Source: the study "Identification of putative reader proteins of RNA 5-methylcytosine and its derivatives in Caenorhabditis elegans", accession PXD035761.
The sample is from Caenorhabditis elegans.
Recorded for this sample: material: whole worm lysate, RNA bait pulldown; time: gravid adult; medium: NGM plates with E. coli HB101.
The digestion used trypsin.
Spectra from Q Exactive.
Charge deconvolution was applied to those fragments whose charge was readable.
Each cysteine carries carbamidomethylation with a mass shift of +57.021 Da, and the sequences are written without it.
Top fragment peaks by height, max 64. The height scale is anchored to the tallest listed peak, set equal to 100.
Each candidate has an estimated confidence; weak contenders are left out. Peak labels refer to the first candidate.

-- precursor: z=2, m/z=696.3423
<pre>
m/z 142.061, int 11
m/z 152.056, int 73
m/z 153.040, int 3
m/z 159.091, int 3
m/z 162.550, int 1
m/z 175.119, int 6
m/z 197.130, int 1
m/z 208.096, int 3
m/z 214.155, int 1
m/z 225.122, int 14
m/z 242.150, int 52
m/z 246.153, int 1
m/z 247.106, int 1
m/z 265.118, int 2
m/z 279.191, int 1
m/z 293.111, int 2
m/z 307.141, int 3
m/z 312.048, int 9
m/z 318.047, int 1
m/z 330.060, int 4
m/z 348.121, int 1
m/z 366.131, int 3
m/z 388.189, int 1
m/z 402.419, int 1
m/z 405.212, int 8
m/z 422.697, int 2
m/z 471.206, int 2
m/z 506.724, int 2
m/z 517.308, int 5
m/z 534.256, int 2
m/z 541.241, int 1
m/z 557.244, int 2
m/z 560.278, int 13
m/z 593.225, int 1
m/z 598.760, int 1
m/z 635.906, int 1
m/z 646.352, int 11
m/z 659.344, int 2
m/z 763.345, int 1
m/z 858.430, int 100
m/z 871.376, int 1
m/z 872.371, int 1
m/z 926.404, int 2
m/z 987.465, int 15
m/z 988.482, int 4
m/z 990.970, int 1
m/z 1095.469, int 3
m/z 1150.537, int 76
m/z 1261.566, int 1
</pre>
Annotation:
ion	m/z
y1	175.119
y4	517.308
y5	646.352
y7	858.430
y8	987.465
y9	1150.537
b2	242.150
b3	405.212
b4	534.256
y10-NH3	1261.566
b2-NH3	225.122
b3-NH3	388.189
a2	214.155
int YE-CO	265.118
int YE	293.111
Assignment: LQYEPDETLQR
Confidence: 99%
PTMs: none
Calculated monoisotopic mass: 1390.6729 Da
Share of listed intensity explained: 64%
Bond coverage: 6 of 10
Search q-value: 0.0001
Protein match: Mediator of RNA polymerase II transcription subunit 8 (mdt-8, Q9U1W2)
Protein positions: 101-111
Protein's organism: Caenorhabditis elegans